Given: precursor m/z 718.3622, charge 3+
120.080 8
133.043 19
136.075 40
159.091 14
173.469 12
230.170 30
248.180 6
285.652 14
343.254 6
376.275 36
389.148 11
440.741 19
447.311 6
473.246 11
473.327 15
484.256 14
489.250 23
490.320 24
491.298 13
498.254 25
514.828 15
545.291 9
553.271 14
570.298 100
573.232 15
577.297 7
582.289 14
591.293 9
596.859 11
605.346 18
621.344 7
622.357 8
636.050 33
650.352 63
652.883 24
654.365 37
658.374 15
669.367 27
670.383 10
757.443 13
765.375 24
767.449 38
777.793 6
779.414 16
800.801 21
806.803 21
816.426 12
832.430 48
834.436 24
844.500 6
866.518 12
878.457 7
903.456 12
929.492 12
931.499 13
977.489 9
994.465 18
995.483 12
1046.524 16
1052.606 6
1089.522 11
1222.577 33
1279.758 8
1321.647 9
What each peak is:
570.298 y5
650.352 b3
832.430 y7
136.075 immonium Y
1222.577 b8
230.170 tag ion
669.367 y6
834.436 b5
490.320 b2
133.043 immonium C(cam)
994.465 b6
1046.524 y9
573.232 internal PSC[Carbamidomethyl]LD
553.271 y5-NH3
285.652 y5++
931.499 y8
816.426 b5-H2O
389.148 internal C[Carbamidomethyl]LD
473.246 y4
1321.647 b9
622.357 a3
120.080 immonium F
343.254 b1
Possible identities: {"[TMT6plex]-LFC[Carbamidomethyl]PSC[Carbamidomethyl]LDVYVPPNSR": "firm"}
Molecular formula: C93[13C]4H150N23[15N]O27S2 | Theoretical neutral mass: 2152.0648 Da | Mass error: -0.0 ppm | Bond coverage: 11 of 15 | Protein match: Casein kinase II subunit beta (CTHT_0044420, G0S938) | Organism: Chaetomium thermophilum | Measured neutral mass: 2152.065 Da | Order taken from the database: P4-S5, P13-R16

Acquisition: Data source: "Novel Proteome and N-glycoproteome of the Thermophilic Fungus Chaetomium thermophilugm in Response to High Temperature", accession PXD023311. Source organism: Thermochaetoides thermophila. Sample details: strain: CGMCC 3.17990; material: mycelium; medium: CCM medium; time: 3 days growth; temperature: 30, 50 and 55 °C mixed in one TMT set; fraction: 3. Proteolytic enzyme: trypsin. Measured on Q Exactive Plus (HCD).